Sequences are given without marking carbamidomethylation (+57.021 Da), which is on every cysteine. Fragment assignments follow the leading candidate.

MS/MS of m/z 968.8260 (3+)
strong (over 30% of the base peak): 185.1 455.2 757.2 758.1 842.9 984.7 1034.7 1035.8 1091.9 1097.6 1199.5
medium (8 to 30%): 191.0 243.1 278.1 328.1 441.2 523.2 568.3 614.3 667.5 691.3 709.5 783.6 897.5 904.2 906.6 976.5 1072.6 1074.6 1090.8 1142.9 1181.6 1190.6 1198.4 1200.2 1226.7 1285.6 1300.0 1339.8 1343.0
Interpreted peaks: y4 = 455.2 | y5 = 568.3 | y6 = 667.5 | y8 = 897.5 | y10 = 1097.6 | y11 = 1226.7 | y11++ = 614.3 | y12 = 1339.8 | b3 = 328.1 | b4 = 441.2 | b6 = 691.3 | b15++ = 783.6 | a2 = 185.1
Call: LVDISYGGENGFNQAIELSTEVLSNVK(+8) (90%)
PTMs: a heavy SILAC label on K27
Calculated monoisotopic mass: 2903.4644 Da
Error: -2.8 ppm
Intensity explained: 28%
Source protein: Eukaryotic peptide chain release factor subunit 1 (ETF1, P62495)
Residues: 253-279
Stretches of unproven order: L1-D3, S5-Y6, G7-A15, L18-S19, T20-E21, S24-K27

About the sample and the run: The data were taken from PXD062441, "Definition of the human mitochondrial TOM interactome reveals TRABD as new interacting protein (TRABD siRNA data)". Species sampled: Homo sapiens. Experimental condition: strain: HEK293 Flp-In T-REx; material: whole cell lysate; medium: SILAC DMEM high glucose with 10% dialyzed FBS; time: 72 h after siRNA transfection; silac mix: TRABD siRNA versus non-targeting siRNA. Enzyme: trypsin. Recorded with HCD fragmentation (instrument: Orbitrap Ascend). Low-resolution MS/MS; allow 0.5 m/z on fragment masses.